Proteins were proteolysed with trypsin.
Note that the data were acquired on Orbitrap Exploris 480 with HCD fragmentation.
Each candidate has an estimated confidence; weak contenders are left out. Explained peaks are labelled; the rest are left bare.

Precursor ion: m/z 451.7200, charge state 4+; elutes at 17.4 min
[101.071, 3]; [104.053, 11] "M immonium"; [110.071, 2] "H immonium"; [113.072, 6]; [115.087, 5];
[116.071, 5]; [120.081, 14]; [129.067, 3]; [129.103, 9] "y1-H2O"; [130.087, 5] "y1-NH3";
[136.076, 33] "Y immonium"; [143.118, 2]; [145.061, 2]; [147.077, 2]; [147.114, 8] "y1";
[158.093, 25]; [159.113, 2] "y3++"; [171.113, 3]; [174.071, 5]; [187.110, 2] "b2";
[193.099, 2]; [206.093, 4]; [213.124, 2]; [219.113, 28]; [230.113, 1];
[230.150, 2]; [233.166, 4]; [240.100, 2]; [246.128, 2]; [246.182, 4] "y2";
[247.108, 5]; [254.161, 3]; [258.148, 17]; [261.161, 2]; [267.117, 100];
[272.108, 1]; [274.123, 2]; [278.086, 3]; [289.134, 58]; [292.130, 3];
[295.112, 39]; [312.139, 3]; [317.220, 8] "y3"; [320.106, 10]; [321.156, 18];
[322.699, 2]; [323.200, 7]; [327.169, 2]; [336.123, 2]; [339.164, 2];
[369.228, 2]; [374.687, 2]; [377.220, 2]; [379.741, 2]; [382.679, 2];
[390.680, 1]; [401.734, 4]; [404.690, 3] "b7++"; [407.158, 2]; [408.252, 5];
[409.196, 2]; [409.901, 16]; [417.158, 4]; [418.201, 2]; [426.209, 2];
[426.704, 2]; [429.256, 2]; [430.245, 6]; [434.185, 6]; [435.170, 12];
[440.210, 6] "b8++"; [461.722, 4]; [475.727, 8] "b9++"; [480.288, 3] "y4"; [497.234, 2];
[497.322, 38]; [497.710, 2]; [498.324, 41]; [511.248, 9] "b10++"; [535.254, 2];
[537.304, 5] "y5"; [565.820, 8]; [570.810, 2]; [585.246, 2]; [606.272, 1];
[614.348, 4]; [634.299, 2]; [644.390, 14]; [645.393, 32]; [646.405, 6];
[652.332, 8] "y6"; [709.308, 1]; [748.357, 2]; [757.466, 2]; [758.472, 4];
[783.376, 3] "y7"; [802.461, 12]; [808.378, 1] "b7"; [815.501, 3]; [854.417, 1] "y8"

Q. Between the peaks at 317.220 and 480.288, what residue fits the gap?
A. For a gap of 163.068, the match is tyrosine (Y), with residue mass 163.063.

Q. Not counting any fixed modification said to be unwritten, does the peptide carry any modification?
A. No reportable modification.

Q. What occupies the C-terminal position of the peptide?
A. That is lysine (K).

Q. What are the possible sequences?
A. VSSPHYHAAAMDGYAVK
How sure: 99%

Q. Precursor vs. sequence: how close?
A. Theoretical m/z = 451.7175, thus error = +5.5 ppm.

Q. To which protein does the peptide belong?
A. Molybdopterin molybdenumtransferase (GFC01_00415, A0A6N7ILB3, Desulfofundulus thermobenzoicus), residues 62 to 78; it is shared, with other genes numbering 1.

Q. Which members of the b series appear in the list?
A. b2, b7, b8, b9 and b10.